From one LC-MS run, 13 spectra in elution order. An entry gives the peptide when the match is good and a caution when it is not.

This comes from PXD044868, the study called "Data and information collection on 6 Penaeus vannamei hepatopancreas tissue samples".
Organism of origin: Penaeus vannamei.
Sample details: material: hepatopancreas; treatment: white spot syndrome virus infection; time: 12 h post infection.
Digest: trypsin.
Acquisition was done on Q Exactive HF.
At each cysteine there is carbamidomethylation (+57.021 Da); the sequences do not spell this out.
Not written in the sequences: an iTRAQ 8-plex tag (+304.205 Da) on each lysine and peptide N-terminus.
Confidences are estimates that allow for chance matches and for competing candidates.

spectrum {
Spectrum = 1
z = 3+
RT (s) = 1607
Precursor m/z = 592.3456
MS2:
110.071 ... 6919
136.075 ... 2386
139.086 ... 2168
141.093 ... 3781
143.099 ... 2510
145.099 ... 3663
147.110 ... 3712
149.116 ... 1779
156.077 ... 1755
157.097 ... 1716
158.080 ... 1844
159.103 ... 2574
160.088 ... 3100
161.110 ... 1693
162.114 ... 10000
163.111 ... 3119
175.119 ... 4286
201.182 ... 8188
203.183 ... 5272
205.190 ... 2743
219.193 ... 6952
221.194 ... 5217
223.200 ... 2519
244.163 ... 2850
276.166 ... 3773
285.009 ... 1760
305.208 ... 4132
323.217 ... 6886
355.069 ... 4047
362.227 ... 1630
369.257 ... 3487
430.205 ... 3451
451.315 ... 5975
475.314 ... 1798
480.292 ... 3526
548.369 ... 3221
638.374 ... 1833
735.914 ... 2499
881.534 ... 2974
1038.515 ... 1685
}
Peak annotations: 175.119 = y1 +R | 276.166 = y2 +T | 1038.515 = y10 | 369.257 = b1^2 +K
Ranked matches:
* KFGASGTIETR (0.90)
Monoisotopic mass: 1774.0199 Da
Bonds covered: 3 of 10
Taxon: Penaeus vannamei
Observed mass: 1774.015 Da
Order not shown by the fragments: F2-E9

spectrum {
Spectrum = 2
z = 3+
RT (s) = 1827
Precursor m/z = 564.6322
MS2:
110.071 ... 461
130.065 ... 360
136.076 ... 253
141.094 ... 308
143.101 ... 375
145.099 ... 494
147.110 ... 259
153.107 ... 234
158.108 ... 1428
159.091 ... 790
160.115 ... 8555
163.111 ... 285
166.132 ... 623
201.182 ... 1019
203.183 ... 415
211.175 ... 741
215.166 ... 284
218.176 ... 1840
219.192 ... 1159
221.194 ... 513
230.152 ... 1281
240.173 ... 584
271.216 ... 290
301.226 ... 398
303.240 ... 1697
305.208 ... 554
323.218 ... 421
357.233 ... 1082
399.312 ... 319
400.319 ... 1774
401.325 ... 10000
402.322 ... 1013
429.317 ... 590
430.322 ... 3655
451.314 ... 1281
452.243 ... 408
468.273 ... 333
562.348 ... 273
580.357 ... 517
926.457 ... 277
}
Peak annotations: 451.314 = y1 +K | 580.357 = y2 +E | 468.273 = b1 +Y | 926.457 = b5 | 562.348 = y2-H2O | 136.076 = immonium Y | 159.091 = immonium W
Ranked matches:
* YTENNWEK (0.90)
Monoisotopic mass: 1690.8776 Da
Bonds covered: 4 of 7
Taxon: Penaeus vannamei
Observed mass: 1690.875 Da
Order not shown by the fragments: T2-N5

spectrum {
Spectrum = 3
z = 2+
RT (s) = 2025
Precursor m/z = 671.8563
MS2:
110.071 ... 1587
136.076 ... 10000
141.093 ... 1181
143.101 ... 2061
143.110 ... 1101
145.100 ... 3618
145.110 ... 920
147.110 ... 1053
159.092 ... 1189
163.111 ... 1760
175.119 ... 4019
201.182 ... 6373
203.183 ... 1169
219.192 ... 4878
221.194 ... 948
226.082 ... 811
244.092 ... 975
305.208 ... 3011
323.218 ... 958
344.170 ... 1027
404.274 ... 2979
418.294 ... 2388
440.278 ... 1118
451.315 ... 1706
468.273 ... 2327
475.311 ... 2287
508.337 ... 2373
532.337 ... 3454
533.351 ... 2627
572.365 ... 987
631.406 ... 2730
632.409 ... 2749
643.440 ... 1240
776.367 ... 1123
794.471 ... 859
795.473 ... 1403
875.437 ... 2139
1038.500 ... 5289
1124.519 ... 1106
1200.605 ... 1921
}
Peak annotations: 175.119 = y1 +R | 776.367 = y6 | 875.437 = y7 +V | 468.273 = b1 +Y | 344.170 = y2-NH3 | 440.278 = a1 | 136.076 = immonium Y | 159.092 = immonium W
Ranked matches:
* YVNETAWR (0.90)
Monoisotopic mass: 1341.6984 Da
Bonds covered: 3 of 7
Taxon: Penaeus vannamei
Observed mass: 1341.698 Da
Order not shown by the fragments: N3-W7

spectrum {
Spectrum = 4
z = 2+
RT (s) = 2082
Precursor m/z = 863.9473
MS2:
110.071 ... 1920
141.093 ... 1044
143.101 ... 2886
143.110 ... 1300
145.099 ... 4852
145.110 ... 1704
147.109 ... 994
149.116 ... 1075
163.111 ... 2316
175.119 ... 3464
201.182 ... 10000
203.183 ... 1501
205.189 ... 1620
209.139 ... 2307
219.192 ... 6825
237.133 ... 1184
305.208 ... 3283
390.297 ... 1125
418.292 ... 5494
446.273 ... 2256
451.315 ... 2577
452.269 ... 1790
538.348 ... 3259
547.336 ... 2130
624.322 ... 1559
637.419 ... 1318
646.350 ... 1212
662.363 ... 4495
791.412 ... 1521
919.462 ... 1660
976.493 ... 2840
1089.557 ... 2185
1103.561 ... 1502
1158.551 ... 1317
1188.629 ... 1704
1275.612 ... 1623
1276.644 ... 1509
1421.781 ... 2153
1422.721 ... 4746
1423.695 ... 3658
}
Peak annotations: 175.119 = y1 +R | 446.273 = y4 +GTI | 646.350 = y6 +AE | 1103.561 = y10 | 1275.612 = y12 +GD | 624.322 = b3 +FGD
Ranked matches:
* FGDQTVEAEGTIR (0.90)
Monoisotopic mass: 1725.8840 Da
Bonds covered: 5 of 12
Taxon: Penaeus vannamei
Observed mass: 1725.880 Da
Order not shown by the fragments: G2-D3, Q4-E7, A8-E9, G10-I12

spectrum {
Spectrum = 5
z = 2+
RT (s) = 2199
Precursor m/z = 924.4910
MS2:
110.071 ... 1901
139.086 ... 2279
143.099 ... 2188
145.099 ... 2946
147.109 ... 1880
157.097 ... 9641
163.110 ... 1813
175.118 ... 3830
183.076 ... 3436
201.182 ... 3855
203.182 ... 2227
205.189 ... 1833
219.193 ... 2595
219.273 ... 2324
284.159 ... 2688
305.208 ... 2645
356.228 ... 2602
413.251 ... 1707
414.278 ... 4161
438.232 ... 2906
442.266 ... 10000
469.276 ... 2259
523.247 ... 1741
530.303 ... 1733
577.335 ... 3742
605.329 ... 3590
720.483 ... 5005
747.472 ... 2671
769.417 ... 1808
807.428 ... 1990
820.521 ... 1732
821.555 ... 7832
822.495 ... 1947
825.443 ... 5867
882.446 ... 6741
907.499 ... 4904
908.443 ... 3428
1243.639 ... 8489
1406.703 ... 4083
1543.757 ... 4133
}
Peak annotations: 175.118 = y1 +R | 530.303 = y5 | 1243.639 = y11 | 1406.703 = y12 +Y | 442.266 = b1 +H | 605.329 = b2 +Y | 414.278 = a1 | 577.335 = a2 | 110.071 = immonium H
Ranked matches:
* HYPIWTSEQGIGR (0.90)
Monoisotopic mass: 1846.9633 Da
Bonds covered: 4 of 12
Taxon: Penaeus vannamei
Observed mass: 1846.967 Da
Order not shown by the fragments: P3-E8, Q9-G12

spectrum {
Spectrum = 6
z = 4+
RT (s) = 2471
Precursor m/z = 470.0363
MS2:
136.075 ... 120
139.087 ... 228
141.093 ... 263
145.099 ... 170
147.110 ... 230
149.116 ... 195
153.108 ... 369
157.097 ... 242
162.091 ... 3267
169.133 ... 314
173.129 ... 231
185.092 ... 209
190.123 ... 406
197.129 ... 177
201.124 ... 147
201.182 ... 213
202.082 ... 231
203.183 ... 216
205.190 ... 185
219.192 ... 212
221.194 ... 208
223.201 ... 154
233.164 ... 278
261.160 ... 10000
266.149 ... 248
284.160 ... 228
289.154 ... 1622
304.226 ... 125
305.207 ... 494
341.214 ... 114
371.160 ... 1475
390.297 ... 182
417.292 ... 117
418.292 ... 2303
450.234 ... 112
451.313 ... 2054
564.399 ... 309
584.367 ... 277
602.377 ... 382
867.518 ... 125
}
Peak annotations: 451.313 = y1 +K | 564.399 = y2 +I | 418.292 = b1 +L | 602.377 = b3 +PS | 584.367 = b3-H2O | 867.518 = b6-H2O | 390.297 = a1
Ranked matches:
* LPSPVSLNSNIK (0.90)
Monoisotopic mass: 1876.1243 Da
Bonds covered: 4 of 11
Observed mass: 1876.116 Da
Order not shown by the fragments: P2-S3, P4-N10

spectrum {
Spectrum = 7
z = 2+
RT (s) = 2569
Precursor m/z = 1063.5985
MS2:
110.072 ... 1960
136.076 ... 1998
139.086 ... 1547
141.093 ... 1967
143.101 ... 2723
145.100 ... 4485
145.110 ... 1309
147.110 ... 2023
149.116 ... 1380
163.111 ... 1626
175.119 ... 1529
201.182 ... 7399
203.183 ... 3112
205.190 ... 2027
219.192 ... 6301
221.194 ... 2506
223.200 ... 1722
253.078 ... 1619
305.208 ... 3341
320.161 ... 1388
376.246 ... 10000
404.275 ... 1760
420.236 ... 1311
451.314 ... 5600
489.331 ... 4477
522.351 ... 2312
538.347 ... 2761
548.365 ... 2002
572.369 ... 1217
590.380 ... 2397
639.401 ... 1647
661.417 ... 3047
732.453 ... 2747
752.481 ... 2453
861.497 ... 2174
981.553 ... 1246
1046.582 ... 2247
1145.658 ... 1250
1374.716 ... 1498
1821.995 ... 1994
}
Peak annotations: 451.314 = y1 +K | 538.347 = y2 +S | 639.401 = y3 +T | 752.481 = y4 +L | 981.553 = y6 +ND | 376.246 = b1 +A | 489.331 = b2 +L | 590.380 = b3 +T | 661.417 = b4 +A | 732.453 = b5 +A | 861.497 = b6 +E | 1046.582 = b8 +GQ | 1145.658 = b9 +V | 1374.716 = b11 +ND | 572.369 = b3-H2O
Ranked matches:
* ALTAAEGQVNDLTSK (0.99)
Monoisotopic mass: 2125.1840 Da
Bonds covered: 12 of 14
Taxon: Penaeus vannamei
Observed mass: 2125.182 Da
Order not shown by the fragments: G7-Q8, N10-D11

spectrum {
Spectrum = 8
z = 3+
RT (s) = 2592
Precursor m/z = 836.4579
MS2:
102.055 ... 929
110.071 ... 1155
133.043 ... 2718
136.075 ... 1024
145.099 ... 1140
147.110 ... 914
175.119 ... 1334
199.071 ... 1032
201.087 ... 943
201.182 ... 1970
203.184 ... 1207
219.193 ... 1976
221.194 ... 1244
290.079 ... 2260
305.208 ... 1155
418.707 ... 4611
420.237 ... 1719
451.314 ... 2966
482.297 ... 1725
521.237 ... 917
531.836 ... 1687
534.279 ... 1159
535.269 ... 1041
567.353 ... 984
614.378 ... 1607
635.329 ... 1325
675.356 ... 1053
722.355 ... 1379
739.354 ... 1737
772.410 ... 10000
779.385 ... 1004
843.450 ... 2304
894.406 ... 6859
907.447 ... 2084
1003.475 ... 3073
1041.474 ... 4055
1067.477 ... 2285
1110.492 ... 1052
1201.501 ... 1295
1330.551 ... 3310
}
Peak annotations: 451.314 = y1 +K | 614.378 = y2 +Y | 482.297 = b5^2 | 531.836 = b6^2 +V | 567.353 = b7^2 +A | 102.055 = immonium E | 136.075 = immonium Y | 305.208 = intact tag
Ranked matches:
* REIIFVAETDSNDVYK (0.90)
Monoisotopic mass: 2506.3529 Da
Bonds covered: 5 of 15
Taxon: Penaeus vannamei
Observed mass: 2506.352 Da
Order not shown by the fragments: R1-F5, E8-V14
Probably co-isolated: DNTSGDFCELCAPGFVM(+15.99)NR (3+, m/z 837.37): 175.119 = y1 | 534.279 = b2 | 635.329 = b3 | 722.355 = b4 | 739.354 = y6 | 779.385 = b5 | 894.406 = b6 | 1041.474 = b7 | 1201.501 = b8 | 1330.551 = b9

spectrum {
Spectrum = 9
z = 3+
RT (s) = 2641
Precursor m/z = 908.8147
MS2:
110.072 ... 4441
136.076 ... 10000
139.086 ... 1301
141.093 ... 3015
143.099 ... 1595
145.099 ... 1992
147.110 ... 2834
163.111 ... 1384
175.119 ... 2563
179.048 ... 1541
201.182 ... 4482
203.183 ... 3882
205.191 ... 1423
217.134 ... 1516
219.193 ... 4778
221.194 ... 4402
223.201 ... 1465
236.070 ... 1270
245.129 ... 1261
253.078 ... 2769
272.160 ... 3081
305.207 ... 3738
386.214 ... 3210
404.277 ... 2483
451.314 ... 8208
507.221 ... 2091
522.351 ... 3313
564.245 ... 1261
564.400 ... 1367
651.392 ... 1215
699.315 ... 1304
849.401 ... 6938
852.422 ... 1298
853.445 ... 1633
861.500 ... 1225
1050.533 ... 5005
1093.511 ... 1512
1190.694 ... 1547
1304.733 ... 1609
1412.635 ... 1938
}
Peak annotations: 451.314 = y1 +K | 522.351 = y2 +A | 861.500 = b6 | 852.422 = b14^2 | 110.072 = immonium H
Ranked matches:
* GGDTILFTHEGGVDIGDVDAK (0.60)
Observed mass: 2723.422 Da

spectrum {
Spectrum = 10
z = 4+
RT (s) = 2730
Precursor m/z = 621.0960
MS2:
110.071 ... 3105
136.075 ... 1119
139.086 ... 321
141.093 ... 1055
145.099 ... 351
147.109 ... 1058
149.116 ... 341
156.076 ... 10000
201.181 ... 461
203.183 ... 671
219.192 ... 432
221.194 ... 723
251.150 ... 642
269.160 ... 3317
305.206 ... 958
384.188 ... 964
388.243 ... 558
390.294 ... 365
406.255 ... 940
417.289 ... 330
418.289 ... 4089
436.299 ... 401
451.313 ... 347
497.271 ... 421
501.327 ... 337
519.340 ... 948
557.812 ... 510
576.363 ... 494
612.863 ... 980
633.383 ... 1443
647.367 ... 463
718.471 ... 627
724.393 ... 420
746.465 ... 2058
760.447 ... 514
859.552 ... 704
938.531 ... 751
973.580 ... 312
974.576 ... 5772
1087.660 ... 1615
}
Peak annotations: 451.313 = y1 +K | 557.812 = y7^2 | 647.367 = b3 +DNL | 760.447 = b4 +L | 110.071 = immonium H | 136.075 = immonium Y
Ranked matches:
* DNLLYYAPLPEHVNSK (0.90)
Monoisotopic mass: 2480.3525 Da
Bonds covered: 4 of 15
Taxon: Penaeus vannamei
Observed mass: 2480.355 Da
Order not shown by the fragments: D1-L3, Y5-L9, P10-S15

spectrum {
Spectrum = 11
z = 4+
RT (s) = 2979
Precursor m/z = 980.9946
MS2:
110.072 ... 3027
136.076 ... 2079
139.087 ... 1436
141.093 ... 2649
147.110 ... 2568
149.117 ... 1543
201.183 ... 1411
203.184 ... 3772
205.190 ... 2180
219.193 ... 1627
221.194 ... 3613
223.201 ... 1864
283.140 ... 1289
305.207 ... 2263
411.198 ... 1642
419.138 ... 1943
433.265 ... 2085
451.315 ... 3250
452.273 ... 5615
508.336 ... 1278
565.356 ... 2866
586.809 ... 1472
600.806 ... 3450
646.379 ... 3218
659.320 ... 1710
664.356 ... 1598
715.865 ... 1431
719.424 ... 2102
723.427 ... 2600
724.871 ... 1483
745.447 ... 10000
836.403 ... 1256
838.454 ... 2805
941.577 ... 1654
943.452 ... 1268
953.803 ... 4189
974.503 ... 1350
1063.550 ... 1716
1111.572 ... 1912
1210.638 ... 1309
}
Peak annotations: 451.315 = y1 +K | 508.336 = y2 +G | 565.356 = y3 +G | 723.427 = y5 +GT | 838.454 = y6 +D | 1111.572 = y8 +CI | 1210.638 = y9 +V | 433.265 = b1 +Q | 646.379 = b3 +VN | 745.447 = b4 +V | 941.577 = b6 +PV | 136.076 = immonium Y
Ranked matches:
* QVNVPVM(+15.99)TNADCDSVYGIVGDGVVCIDGTGGK (0.90)
Monoisotopic mass: 3919.9215 Da
Bonds covered: 11 of 31
Taxon: Penaeus vannamei
Observed mass: 3919.949 Da
Order not shown by the fragments: V2-N3, P5-V6, M7-V23, C25-I26, G28-T29

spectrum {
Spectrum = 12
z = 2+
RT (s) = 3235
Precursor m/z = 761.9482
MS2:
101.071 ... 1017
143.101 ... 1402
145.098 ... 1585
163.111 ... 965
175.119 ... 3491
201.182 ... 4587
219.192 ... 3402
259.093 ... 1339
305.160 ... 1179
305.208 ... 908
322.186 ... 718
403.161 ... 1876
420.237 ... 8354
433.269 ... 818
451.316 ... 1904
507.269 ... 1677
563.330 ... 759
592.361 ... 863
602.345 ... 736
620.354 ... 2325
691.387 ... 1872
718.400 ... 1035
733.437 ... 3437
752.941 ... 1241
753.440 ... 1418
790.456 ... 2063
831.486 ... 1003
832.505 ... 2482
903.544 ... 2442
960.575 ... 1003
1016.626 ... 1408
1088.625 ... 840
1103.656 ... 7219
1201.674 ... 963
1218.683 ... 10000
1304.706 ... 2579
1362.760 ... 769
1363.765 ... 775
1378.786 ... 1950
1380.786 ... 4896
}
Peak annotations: 175.119 = y1 +R | 322.186 = y2 +F | 563.330 = y4 +QL | 691.387 = y5 +Q | 790.456 = y6 +V | 903.544 = y7 +L | 1016.626 = y8 +L | 1103.656 = y9 +S | 420.237 = b1 +D | 507.269 = b2 +S | 620.354 = b3 +L | 733.437 = b4 +L | 832.505 = b5 +V | 1088.625 = b7 +QQ | 305.160 = y2-NH3 | 602.345 = b3-H2O | 592.361 = a3 | 752.941 = prec-H2O^2 | 753.440 = prec-NH3^2 | 101.071 = immonium Q
Ranked matches:
* DSLLVQQLFR (0.99)
Monoisotopic mass: 1521.8822 Da
Bonds covered: 9 of 9
Taxon: Penaeus vannamei
Observed mass: 1521.882 Da
Order not shown by the fragments: none

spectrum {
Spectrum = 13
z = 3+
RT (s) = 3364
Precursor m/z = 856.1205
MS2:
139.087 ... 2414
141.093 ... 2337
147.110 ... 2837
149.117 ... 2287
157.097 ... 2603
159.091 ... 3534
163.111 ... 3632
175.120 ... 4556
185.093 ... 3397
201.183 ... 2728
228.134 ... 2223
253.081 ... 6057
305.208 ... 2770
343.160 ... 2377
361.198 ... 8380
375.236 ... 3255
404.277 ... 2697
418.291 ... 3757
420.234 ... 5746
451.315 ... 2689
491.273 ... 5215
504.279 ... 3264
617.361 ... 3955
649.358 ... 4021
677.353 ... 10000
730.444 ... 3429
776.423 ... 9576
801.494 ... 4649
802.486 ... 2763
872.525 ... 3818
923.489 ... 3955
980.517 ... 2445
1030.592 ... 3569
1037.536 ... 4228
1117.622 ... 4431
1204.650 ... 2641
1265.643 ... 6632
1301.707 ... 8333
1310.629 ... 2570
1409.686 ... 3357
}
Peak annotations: 175.120 = y1 +R | 375.236 = y3 +VT | 504.279 = y4 +E | 617.361 = y5 +L | 730.444 = y6 +L | 801.494 = y7 +A | 872.525 = y8 +A | 1030.592 = y10 +GT | 1117.622 = y11 +S | 1204.650 = y12 +S | 1301.707 = y13 +P | 420.234 = b1 +D | 491.273 = b2 +A | 677.353 = b3 +W | 776.423 = b4 +V | 923.489 = b5 +F | 980.517 = b6 +G | 1037.536 = b7 +G | 1265.643 = b9 +LD | 649.358 = a3 | 157.097 = PS-CO internal | 185.093 = PS internal | 228.134 = GGL internal | 343.160 = GGLD internal | 159.091 = immonium W
Ranked matches:
* DAWVFGGLDPSSGTAALLEVTR (0.99)
Monoisotopic mass: 2565.3382 Da
Bonds covered: 18 of 21
Taxon: Penaeus vannamei
Observed mass: 2565.340 Da
Order not shown by the fragments: L8-D9, G13-T14, V20-T21